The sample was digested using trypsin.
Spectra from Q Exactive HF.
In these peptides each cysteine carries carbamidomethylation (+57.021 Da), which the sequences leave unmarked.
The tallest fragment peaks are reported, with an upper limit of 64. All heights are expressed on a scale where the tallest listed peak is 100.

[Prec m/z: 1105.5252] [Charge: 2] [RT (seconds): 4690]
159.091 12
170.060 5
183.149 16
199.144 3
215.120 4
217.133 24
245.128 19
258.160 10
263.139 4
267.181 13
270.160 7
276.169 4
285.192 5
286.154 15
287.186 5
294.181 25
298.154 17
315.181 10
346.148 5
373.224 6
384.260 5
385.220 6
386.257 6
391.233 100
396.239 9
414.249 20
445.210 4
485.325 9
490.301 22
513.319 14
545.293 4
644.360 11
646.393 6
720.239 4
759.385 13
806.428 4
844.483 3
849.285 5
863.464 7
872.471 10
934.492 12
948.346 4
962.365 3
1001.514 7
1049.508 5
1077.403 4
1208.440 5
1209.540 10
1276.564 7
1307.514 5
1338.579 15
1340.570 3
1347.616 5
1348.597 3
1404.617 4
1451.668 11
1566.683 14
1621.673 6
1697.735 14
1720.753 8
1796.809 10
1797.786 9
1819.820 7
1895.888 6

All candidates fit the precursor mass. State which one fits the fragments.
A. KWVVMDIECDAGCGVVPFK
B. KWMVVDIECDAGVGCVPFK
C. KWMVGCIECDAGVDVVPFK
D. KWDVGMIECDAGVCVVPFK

Result: A, KWVVMDIECDAGCGVVPFK.

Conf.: high, 99%
Peak annotations: y3 391.233, y2 294.181, int PF-CO 217.133, y4 490.301, b3 414.249, int PF 245.128, b2-NH3 298.154, y12 1338.579, int WV 286.154, b4 513.319, y14 1566.683, y15 1697.735, b6 759.385, y9 934.492, imm W 159.091, b5 644.360, y13 1451.668, y11 1209.540, int WV-CO 258.160, b7 872.471, b2 315.181, y16 1796.809, a4 485.325, b3-H2O 396.239, b15 1720.753, b10 1276.564, b16 1819.820, b8 1001.514, y6 646.393, int WVV 385.220, a3 386.257, b14 1621.673, y3-H2O 373.224, y17 1895.888, y10 1049.508, b11 1347.616, a2 287.186, int VVMD 445.210, y2-H2O 276.169, y7 806.428, b12 1404.617, int VV 199.144